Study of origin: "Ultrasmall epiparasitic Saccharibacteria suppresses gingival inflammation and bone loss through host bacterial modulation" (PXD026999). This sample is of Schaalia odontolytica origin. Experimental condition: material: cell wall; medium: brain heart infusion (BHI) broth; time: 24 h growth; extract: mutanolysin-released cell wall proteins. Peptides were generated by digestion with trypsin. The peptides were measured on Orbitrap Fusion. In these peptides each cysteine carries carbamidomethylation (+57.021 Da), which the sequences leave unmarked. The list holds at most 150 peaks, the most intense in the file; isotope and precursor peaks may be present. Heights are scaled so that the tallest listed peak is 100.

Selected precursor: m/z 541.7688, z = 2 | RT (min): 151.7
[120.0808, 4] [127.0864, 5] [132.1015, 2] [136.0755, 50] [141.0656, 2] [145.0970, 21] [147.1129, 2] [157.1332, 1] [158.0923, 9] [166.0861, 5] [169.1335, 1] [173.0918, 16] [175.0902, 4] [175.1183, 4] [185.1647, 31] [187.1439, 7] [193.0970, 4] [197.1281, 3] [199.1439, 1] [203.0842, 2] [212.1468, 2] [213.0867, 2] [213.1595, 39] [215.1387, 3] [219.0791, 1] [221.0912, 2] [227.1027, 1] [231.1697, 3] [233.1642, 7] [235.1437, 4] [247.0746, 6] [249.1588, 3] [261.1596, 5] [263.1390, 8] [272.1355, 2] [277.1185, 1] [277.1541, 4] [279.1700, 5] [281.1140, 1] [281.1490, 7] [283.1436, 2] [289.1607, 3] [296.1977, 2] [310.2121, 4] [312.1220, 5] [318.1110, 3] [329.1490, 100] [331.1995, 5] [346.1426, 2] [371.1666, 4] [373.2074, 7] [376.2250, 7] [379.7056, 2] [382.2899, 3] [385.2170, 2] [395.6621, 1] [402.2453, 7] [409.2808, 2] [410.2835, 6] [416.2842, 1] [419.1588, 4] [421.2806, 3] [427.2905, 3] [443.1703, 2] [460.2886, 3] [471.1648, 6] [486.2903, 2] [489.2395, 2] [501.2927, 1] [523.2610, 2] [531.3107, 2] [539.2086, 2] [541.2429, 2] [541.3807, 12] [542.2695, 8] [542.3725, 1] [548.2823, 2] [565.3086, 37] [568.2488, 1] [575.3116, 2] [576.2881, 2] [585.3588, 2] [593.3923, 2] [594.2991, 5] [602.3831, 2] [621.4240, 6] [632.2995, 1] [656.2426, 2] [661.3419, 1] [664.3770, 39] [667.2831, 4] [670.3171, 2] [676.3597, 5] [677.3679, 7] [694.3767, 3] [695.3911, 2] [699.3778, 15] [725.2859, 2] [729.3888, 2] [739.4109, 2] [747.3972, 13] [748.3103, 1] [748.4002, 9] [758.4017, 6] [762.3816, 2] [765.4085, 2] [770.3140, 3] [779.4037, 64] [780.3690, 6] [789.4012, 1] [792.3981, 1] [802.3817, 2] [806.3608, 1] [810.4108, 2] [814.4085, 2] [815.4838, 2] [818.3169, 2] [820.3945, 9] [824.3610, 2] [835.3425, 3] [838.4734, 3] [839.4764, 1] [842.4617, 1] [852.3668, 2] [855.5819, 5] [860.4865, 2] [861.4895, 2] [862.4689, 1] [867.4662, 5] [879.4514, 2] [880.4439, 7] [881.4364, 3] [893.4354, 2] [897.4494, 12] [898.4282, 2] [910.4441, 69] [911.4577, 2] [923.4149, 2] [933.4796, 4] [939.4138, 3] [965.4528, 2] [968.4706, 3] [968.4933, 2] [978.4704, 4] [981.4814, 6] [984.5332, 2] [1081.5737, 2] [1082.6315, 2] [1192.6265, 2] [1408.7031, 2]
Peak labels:
910.4441 y7
779.4037 y6
136.0755 imm Y
664.3770 y5
565.3086 y4
145.0970 a2
173.0918 b2
158.0923 y1-NH3
263.1390 int VY
376.2250 int VYI
402.2453 y3
981.4814 y8
247.0746 int MD
175.0902 int AM-CO
277.1541 int YI
419.1588 b4
175.1183 y1
235.1437 int VY-CO
249.1588 int YI-CO
318.1110 int AMD
289.1607 y2
272.1355 y2-NH3
548.2823 y4-NH3
762.3816 y6-NH3
346.1426 int MDV
203.0842 int AM
385.2170 y3-NH3
219.0791 int MD-CO
Putative peptide: TAMDVYINR, 99%
Modified residues: none | Chemical formula: C46H75N13O15S | Calculated mass: 1081.5226 Da | Error: +0.4 ppm | Backbone bonds with an ion: 8 of 8 | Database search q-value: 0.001 | Source protein: Acetate kinase (ackA, A0A857A8N5) | Organism: Schaalia odontolytica | Precursor neutral mass: 1081.523 Da | Order not shown by the fragments: none